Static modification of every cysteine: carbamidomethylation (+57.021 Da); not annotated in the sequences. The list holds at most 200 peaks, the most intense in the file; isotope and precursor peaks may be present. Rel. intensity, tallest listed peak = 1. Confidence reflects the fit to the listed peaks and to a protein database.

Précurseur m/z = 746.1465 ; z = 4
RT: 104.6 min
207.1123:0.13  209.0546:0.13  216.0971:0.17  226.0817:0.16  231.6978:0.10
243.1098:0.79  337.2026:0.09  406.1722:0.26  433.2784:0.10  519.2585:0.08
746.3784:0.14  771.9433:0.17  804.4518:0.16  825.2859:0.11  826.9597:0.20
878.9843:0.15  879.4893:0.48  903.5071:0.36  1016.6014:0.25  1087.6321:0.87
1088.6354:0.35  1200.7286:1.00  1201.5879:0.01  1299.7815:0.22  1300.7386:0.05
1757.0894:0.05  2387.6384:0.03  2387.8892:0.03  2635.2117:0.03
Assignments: y4 at 433.2784; y7 +EEL at 804.4518; y8 +V at 903.5071; y9 +I at 1016.6014; y10 +A at 1087.6321; y11 +L at 1200.7286; y12 +V at 1299.7815; y16++ at 878.9843; b2 +NQ at 243.1098; b3 +Y at 406.1722; b4 +L at 519.2585; y15-NH3++ at 826.9597; b2-NH3 at 226.0817; int(SQ) at 216.0971; y10 13C at 1088.6354
Suggested sequence: NQYLSTASFNVSQNQVLAIVEELTGKK
Confidence: 0.90
Error: +2.1 ppm | Explained intensity: 77% | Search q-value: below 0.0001 | Source protein: NmrA-like domain-containing protein (SMACR_07474, A0A8S8ZJ84) | Precursor neutral mass: 2980.557 Da | Stretches of unproven order: N1-Q2, S5-V11, S12-Q15, E21-L23, T24-K27

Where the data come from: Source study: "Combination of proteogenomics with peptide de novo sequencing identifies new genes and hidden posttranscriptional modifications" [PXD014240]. The sample is from Sordaria macrospora. Proteins were subjected to digestion with trypsin.